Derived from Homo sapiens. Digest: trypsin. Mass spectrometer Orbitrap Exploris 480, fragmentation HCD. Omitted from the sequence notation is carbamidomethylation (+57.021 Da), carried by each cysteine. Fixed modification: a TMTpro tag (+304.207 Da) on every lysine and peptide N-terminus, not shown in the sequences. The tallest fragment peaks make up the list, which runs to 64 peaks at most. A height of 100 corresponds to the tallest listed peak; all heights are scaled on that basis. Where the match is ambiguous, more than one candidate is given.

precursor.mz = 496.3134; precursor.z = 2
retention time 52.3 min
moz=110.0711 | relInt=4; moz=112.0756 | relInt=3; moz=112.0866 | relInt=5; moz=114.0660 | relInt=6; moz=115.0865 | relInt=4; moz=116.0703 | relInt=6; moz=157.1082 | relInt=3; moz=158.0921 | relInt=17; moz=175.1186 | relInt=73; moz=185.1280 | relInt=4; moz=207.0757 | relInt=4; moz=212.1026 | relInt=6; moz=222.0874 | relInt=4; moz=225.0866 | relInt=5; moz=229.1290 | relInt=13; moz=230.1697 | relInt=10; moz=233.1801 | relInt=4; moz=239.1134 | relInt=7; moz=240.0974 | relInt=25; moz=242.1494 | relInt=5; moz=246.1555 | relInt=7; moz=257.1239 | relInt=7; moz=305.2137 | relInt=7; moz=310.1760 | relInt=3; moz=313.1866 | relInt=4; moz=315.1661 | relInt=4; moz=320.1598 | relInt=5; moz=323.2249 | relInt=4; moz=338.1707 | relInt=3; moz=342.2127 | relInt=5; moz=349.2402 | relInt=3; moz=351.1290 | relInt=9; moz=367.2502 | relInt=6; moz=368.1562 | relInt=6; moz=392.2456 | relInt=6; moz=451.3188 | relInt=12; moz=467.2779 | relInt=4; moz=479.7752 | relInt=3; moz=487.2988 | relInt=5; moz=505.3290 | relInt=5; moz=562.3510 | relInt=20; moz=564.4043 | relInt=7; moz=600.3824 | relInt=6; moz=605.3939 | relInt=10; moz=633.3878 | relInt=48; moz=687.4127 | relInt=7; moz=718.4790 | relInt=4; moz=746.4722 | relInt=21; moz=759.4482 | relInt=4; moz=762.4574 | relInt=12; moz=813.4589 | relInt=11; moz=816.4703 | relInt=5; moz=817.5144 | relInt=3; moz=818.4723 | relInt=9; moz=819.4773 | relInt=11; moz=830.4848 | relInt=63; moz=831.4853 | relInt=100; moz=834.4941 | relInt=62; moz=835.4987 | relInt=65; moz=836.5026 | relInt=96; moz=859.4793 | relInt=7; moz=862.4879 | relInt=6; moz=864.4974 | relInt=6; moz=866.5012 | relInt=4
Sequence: SLGALAR - 0.99
Modified residues: only the fixed ones
Elemental formula: C37[13C]7H79N11[15N]2O12
Theoretical neutral mass: 990.6147 Da
Precursor error: -2.4 ppm
Explained intensity: 30%
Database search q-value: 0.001
Protein match: Major facilitator superfamily domain-containing protein 10 (MFSD10, Q14728)
Residues: 402-408
Fragment matches:
175.1186 → y1
246.1555 → y2
487.2988 → y5
600.3824 → y6
392.2456 → b1
505.3290 → b2
562.3510 → b3
633.3878 → b4
746.4722 → b5
817.5144 → b6
157.1082 → y1-H2O
158.0921 → y1-NH3
229.1290 → y2-NH3
342.2127 → y3-NH3
605.3939 → a4
718.4790 → a5
242.1494 → LGA internal
313.1866 → GALA internal
112.0866 → imm(R-NH3)
305.2137 → cleaved tag